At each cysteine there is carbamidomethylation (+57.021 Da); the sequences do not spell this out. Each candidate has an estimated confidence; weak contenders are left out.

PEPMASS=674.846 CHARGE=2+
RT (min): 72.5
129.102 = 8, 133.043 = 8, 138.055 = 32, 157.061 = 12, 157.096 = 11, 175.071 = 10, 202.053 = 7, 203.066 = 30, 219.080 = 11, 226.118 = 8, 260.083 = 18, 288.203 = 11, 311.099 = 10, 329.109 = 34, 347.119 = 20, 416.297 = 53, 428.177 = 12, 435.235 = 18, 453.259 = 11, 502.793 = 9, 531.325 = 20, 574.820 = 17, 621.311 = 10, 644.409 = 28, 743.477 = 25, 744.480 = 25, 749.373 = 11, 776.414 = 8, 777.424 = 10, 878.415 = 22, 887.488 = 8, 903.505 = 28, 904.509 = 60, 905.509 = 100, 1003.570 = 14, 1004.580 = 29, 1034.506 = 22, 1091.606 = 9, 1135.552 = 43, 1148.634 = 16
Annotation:
  416.297 y3
  531.325 y4
  644.409 y5
  743.477 y6
  903.505 y7
  203.066 b2
  347.119 b4
  129.102 y1-H2O
  329.109 b4-H2O
  428.177 b5-H2O
  175.071 a2
  133.043 imm(C(cam))
Likeliest peptide: SDGSVCVLDLRK
Match confidence: 0.99
Mods: only the fixed ones; Chemical formula: C55H97N17O20S; Calculated monoisotopic mass: 1347.6816 Da; Share of listed intensity explained: 33%; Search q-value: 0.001; Measured neutral mass: 1347.677 Da; Residues whose order the peaks leave open: S1-D2, G3-S4, L10-K12

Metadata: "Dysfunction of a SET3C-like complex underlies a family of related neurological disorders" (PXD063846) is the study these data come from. In terms of species, the sample is from Mus musculus. The peptides come from proteins digested with trypsin. Fragmentation = HCD.